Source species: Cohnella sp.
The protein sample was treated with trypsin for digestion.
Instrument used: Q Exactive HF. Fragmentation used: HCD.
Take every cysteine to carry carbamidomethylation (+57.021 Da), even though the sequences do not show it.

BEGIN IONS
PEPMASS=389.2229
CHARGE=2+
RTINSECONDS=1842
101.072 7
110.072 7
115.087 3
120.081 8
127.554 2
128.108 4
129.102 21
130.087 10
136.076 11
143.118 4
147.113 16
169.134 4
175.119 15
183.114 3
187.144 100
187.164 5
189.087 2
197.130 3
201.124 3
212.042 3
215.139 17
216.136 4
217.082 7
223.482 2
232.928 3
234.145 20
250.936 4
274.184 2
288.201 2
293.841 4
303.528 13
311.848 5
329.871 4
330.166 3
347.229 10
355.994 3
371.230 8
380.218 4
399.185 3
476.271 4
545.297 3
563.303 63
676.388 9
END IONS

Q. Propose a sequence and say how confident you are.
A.
- TLSELSK 0.99

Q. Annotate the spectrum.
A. 147.113 -> y1 +K, 234.145 -> y2 +S, 347.229 -> y3 +L, 476.271 -> y4 +E, 563.303 -> y5 +S, 676.388 -> y6 +L, 215.139 -> b2 +TL, 129.102 -> y1-H2O, 130.087 -> y1-NH3, 216.136 -> y2-H2O, 545.297 -> y5-H2O, 197.130 -> b2-H2O, 187.144 -> a2, 380.218 -> p-H2O^2, 183.114 -> int(LS-H2O), 189.087 -> int(SE-CO), 201.124 -> int(LS), 217.082 -> int(SE), 330.166 -> int(LSE)

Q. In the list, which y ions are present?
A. y1, y2, y3, y4, y5 and y6.

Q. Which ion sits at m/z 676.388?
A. Ion y6 is the peak at m/z 676.388: the last 6 residues (LSELSK), charge 1+.

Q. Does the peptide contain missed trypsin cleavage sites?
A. No missed cleavages.